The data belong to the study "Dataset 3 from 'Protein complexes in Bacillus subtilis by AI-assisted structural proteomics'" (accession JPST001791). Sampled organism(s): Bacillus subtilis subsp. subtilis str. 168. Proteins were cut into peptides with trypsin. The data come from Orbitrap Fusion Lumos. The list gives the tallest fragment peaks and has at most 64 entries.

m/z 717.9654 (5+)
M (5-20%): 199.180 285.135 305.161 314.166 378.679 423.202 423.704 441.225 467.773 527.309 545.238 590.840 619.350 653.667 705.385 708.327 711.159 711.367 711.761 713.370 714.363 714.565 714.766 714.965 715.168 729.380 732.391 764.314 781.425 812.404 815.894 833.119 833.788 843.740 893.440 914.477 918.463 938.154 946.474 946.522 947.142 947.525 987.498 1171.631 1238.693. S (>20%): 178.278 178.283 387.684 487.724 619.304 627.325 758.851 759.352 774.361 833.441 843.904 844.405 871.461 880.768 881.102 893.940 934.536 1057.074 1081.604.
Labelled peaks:
y5: 619.304
y6 +L: 732.391
y7 +T: 833.441
y8 +I: 946.522
y18^2: 1057.074
y22^3: 833.119
y23^3 +D: 871.461
y24^3 +E: 914.477
y25^3 +A: 938.154
b2 +HF: 285.135
b5 +ITQ: 627.325
b5^2: 314.166
b6 +M(+15.99): 774.361
b6^2: 387.684
b7^2 +A: 423.202
b8^2 +E: 487.724
b9^2 +D: 545.238
b23^3: 880.768
b24^3 +I: 918.463
b5-H2O^2: 305.161
b6-H2O^2: 378.679
precursor-H2O^5: 714.363
precursor-NH3^5: 714.565
precursor-NH3^5 iso1: 714.766
precursor-NH3^5 iso2: 714.965
precursor-NH3^5 iso3: 715.168
b23^3 iso1: 881.102
y8 iso1: 947.525
Likeliest peptide: HFITQM(+15.99)AEDGVDIPLIHQHAEQLITLSDLER - fairly high, 90%
Matched intensity: 45%
Backbone bonds with an ion: 11 of 30
Protein's organism: Bacillus subtilis
Precursor neutral mass: 3584.791 Da